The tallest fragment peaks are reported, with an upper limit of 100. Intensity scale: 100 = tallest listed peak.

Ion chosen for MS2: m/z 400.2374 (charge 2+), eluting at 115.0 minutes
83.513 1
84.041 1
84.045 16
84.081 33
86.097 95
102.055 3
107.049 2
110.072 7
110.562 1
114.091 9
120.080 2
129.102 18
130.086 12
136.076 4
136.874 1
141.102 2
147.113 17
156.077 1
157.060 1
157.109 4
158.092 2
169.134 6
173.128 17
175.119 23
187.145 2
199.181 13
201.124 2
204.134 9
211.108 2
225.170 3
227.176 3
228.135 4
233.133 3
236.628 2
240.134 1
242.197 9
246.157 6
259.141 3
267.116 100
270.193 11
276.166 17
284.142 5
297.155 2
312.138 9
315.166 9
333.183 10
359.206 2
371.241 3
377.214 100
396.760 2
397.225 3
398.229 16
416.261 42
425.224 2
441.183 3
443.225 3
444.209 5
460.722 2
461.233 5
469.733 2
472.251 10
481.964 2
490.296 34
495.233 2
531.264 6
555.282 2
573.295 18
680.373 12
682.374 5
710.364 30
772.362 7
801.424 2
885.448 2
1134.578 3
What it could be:
- LLTPEAR | leaning, 70%
Neutral mass: 798.460 Da
Peak identities: immonium E-H2O (84.045) | immonium L/I (86.097) | immonium E (102.055) | y1-H2O (157.109) | y1-NH3 (158.092) | y1 (175.119) | a2 (199.181) | b2 (227.176) | y4 2+ (236.628) | y2 (246.157) | y4 (472.251) | y5 (573.295)

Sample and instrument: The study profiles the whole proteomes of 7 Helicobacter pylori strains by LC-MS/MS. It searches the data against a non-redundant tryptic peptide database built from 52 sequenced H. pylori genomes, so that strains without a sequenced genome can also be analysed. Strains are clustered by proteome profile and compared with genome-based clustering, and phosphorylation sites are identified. The sample: organism: Helicobacter pylori. Enzymatic digestion was performed using trypsin.